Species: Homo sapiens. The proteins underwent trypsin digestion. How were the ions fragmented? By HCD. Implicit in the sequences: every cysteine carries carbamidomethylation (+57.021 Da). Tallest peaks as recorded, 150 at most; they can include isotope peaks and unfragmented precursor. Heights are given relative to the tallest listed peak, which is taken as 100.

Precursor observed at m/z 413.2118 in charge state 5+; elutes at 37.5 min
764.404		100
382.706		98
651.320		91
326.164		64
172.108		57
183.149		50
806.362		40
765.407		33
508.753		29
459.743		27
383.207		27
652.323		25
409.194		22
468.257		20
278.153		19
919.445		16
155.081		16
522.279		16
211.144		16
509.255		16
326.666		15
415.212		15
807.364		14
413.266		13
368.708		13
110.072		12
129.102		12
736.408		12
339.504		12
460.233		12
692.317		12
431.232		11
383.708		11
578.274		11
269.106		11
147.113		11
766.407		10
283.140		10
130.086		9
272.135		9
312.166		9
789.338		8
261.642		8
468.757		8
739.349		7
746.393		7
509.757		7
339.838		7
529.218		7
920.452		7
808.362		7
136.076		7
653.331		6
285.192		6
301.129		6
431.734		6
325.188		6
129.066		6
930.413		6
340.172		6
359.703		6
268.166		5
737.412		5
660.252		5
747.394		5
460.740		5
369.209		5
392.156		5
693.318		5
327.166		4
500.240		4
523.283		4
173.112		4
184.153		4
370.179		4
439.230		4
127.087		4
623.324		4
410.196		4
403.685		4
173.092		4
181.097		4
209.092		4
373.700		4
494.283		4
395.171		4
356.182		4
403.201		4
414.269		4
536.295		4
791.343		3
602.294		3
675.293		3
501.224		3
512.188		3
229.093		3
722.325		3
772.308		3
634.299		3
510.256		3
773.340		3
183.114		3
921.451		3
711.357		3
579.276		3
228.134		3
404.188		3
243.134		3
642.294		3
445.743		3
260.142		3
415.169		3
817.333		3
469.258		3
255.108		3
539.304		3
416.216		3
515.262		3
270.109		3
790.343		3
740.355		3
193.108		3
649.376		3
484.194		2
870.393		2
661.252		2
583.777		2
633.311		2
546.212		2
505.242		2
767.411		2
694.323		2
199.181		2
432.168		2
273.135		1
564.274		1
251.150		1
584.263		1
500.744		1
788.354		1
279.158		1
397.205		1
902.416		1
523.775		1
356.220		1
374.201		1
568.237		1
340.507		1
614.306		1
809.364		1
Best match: DRHLELPGQPLNNYHMK
How sure: very strong
Mods: none; Theoretical neutral mass: 2061.0214 Da; Error: +0.6 ppm; Backbone bonds with an ion: 15 of 16; Observed mass: 2061.023 Da
Assignments: 147.11 y1, 278.15 y2, 415.21 y3, 578.27 y4, 692.32 y5, 806.36 y6, 403.69 y6++, 919.45 y7, 508.75 y8++, 339.50 y8+++, 272.14 b2, 409.19 b3, 522.28 b4, 261.64 b4++, 651.32 b5, 326.16 b5++, 764.40 b6, 382.71 b6++, 431.23 b7++, 459.74 b8++, 523.78 b9++, 129.10 y1-H2O, 130.09 y1-NH3, 260.14 y2-H2O, 675.29 y5-NH3, 789.34 y6-NH3, 395.17 y6-NH3++, 902.42 y7-NH3, 500.24 y8-NH3++, 255.11 b2-NH3, 633.31 b5-H2O, 634.30 b5-NH3, 746.39 b6-H2O, 373.70 b6-H2O++, 515.26 b9-NH3++, 494.28 a4, 623.32 a5, 736.41 a6, 127.09 internal PG-CO, 155.08 internal PG, 183.15 internal LP-CO, 211.14 internal LP, 228.13 internal LN, 229.09 internal NN, 243.13 internal LE, 251.15 internal HL, 268.17 internal LPG, 269.11 internal HM, 273.14 internal YH-CO, 283.14 internal PGQ, 301.13 internal YH, 325.19 internal PLN, 356.22 internal LEL, 392.16 internal NNY, 397.21 internal ELPG, 415.17 internal NYH, 432.17 internal YHM, 439.23 internal PLNN, 505.24 internal LNNY, 529.22 internal NNYH, 536.30 internal RHLE, 546.21 internal NYHM, 602.29 internal PLNNY, 739.35 internal PLNNYH, 110.07 imm(H), 136.08 imm(Y), 184.15 internal LP-CO iso1, 270.11 internal HM iso1, 279.16 y2 iso1, 326.67 b5++ iso1, 327.17 b5++ iso2, 339.84 y8+++ iso1, 340.17 y8+++ iso2, 340.51 y8+++ iso3, 374.20 b6-H2O++ iso1, 383.21 b6++ iso1, 383.71 b6++ iso2, 404.19 y6++ iso1, 410.20 b3 iso1, 416.22 y3 iso1, 431.73 b7++ iso1, 500.74 y8-NH3++ iso1, 509.26 y8++ iso1, 509.76 y8++ iso2, 510.26 y8++ iso3, 523.28 b4 iso1, 579.28 y4 iso1, 652.32 b5 iso1, 653.33 b5 iso2, 693.32 y5 iso1, 694.32 y5 iso2, 737.41 a6 iso1, 740.36 internal PLNNYH iso1, 747.39 b6-H2O iso1, 765.41 b6 iso1, 766.41 b6 iso2, 767.41 b6 iso3, 790.34 y6-NH3 iso1, 807.36 y6 iso1, 808.36 y6 iso2, 809.36 y6 iso3, 920.45 y7 iso1, 921.45 y7 iso2